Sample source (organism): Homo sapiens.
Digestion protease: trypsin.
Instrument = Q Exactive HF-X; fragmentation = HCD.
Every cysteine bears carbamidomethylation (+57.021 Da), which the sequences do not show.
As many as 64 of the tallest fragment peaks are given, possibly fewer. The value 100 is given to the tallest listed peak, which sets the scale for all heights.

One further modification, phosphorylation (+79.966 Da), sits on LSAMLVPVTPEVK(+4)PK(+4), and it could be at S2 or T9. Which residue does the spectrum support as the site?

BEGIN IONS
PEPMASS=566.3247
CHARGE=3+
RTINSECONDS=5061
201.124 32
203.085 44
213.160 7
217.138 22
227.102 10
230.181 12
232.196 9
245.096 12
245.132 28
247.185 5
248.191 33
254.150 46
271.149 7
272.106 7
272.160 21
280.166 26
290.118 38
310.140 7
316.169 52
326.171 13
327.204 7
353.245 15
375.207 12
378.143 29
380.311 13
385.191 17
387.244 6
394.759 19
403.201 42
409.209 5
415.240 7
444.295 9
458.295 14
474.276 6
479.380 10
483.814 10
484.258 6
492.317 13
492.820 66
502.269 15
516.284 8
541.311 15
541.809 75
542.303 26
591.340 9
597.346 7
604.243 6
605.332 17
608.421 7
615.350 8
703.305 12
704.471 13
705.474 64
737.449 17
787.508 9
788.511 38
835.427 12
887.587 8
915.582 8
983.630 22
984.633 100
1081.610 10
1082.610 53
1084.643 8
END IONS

Answer: T9 (LSAMLVPVT(ph)PEVK(+4)PK(+4)). b4+ at 403.201, y9++ at 541.809 and y9+ at 1082.610 can be matched with the modification on T9, but not with it on S2.

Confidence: 0.99
Labelled peaks: b2+ 201.124, int AM 203.085, int LV 213.160, int ML-CO 217.138, int PE 227.102, y2-H2O+ 230.181, int VK(+4) 232.196, int ML 245.132, y2+ 248.191, b3-H2O+ 254.150, int SAM-H2O 272.106, b3+ 272.160, int SAM 290.118, int AML 316.169, int PEV 326.171, y6++ 353.245, a4+ 375.207, int PVT(ph) 378.143, y3+ 380.311, b4-H2O+ 385.191, y7-H3PO4++ 394.759, b4+ 403.201, int AMLV 415.240, y8-H3PO4++ 444.295, int PEVK(+4) 458.295, y4+ 479.380, y9-H3PO4++ 492.820, b5+ 516.284, y9++ 541.809, y10++ 591.340, b6-H2O+ 597.346, int PVT(ph)PE 604.243, y5+ 608.421, b6+ 615.350, int PVT(ph)PEV 703.305, y6+ 705.474, y7-H3PO4+ 788.511, y8-H3PO4+ 887.587, y9-H3PO4+ 984.633, y9+ 1082.610